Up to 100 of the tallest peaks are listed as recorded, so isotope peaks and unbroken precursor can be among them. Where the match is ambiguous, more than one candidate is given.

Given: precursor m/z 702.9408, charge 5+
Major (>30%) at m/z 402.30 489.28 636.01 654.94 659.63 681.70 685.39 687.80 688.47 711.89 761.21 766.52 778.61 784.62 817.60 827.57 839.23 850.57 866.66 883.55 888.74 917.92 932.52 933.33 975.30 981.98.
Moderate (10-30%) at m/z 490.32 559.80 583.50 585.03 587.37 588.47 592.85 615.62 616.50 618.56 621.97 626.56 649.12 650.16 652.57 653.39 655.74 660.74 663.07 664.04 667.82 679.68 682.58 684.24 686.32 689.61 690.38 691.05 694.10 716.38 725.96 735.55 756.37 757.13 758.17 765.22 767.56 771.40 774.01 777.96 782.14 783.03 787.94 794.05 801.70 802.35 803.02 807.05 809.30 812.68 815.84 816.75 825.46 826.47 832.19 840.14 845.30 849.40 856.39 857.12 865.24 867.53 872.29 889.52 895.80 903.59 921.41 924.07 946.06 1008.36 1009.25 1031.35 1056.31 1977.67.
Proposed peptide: EQHGKDESYHVC(+57.02)APPQVVAFAESVEQVSGVAR
Reliability: almost certain, 99%
Also possible: none
Mods: carbamidomethylation on C12
Error: +1.2 ppm
Backbone bonds with an ion: 12 of 31
Precursor neutral mass: 3509.668 Da
Order not fixed by the main ion series: E1-A13, V18-A19, F20-A21, S23-V24, G29-R32
Identified fragments: y(4) at 402.30, y(5) at 489.28, y(5) 13C at 490.32, y(6) at 588.47, b(17)+++ at 654.94, b(19)+++ at 711.89, y(7) at 716.38, b(13)++ at 771.40, b(21)+++ at 784.62, b(22)+++ at 827.57, y(8) at 845.30, y(17)++ at 888.74, b(16)++ at 932.52, b(26)+++ at 975.30, b(17)++ at 981.98, b(27)+++ at 1008.36, b(29)+++ or b(9)-H2O at 1056.31

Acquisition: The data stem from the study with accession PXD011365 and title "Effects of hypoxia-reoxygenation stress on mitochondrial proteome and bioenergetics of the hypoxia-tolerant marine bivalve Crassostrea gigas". Taxonomy: Magallana gigas. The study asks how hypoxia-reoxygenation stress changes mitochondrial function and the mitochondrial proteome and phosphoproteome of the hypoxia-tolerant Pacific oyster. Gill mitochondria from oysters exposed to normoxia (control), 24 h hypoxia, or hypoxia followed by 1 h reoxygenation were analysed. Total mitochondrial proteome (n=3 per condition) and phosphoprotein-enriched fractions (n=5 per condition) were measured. Sample conditions: material: gill mitochondria; extract: phosphoprotein-enriched mitochondrial proteins. enzyme=trypsin. Fragments were measured at unit resolution, so match them within 0.5 m/z.